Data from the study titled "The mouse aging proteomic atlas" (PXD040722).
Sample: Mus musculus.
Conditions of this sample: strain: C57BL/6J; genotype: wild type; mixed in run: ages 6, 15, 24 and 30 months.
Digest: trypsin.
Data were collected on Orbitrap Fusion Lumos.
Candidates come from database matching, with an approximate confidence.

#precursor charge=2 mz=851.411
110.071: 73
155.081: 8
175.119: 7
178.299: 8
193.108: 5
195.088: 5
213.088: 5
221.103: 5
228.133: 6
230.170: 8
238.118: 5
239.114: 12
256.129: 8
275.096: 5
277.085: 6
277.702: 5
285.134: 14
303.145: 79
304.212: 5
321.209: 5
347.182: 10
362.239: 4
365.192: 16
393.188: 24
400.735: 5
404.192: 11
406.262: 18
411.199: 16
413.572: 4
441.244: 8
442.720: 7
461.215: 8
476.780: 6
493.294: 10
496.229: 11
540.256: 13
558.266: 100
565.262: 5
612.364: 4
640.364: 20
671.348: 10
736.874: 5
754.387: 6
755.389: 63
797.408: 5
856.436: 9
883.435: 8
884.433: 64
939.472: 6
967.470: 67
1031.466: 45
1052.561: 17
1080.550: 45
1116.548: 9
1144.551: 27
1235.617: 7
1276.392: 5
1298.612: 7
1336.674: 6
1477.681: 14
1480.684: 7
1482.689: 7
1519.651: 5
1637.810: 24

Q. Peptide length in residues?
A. It has 12 residues.

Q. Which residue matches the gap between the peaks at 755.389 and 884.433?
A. The gap equals 129.044 and corresponds to glutamate (E), which has a residue mass of 129.043.

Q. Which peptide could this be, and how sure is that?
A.
* [TMTpro]-TSFDEM[Oxidation]LPGTHF 0.99

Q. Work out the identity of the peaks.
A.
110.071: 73 immonium H
155.081: 8 internal PG
175.119: 7 unassigned
178.299: 8 unassigned
193.108: 5 unassigned
195.088: 5 unassigned
213.088: 5 unassigned
221.103: 5 internal TH-H2O
228.133: 6 unassigned
230.170: 8 unassigned
238.118: 5 internal PGT-H2O
239.114: 12 internal TH
256.129: 8 internal PGT
275.096: 5 unassigned
277.085: 6 internal EM[Oxidation]
277.702: 5 unassigned
285.134: 14 y2-H2O
303.145: 79 y2
304.212: 5 unassigned
321.209: 5 unassigned
347.182: 10 unassigned
362.239: 4 unassigned
365.192: 16 unassigned
393.188: 24 internal PGTH
400.735: 5 unassigned
404.192: 11 y3
406.262: 18 b1
411.199: 16 unassigned
413.572: 4 unassigned
441.244: 8 unassigned
442.720: 7 unassigned
461.215: 8 y4
476.780: 6 unassigned
493.294: 10 b2
496.229: 11 unassigned
540.256: 13 y5-H2O
558.266: 100 y5
565.262: 5 unassigned
612.364: 4 a3
640.364: 20 b3
671.348: 10 y6
736.874: 5 unassigned
754.387: 6 y7-CH4SO
755.389: 63 b4
797.408: 5 unassigned
856.436: 9 a5
883.435: 8 y8-CH4SO
884.433: 64 b5
939.472: 6 unassigned
967.470: 67 b6-CH4SO
1031.466: 45 b6
1052.561: 17 unassigned
1080.550: 45 b7-CH4SO
1116.548: 9 a7
1144.551: 27 b7
1235.617: 7 unassigned
1276.392: 5 unassigned
1298.612: 7 unassigned
1336.674: 6 unassigned
1477.681: 14 unassigned
1480.684: 7 unassigned
1482.689: 7 unassigned
1519.651: 5 unassigned
1637.810: 24 unassigned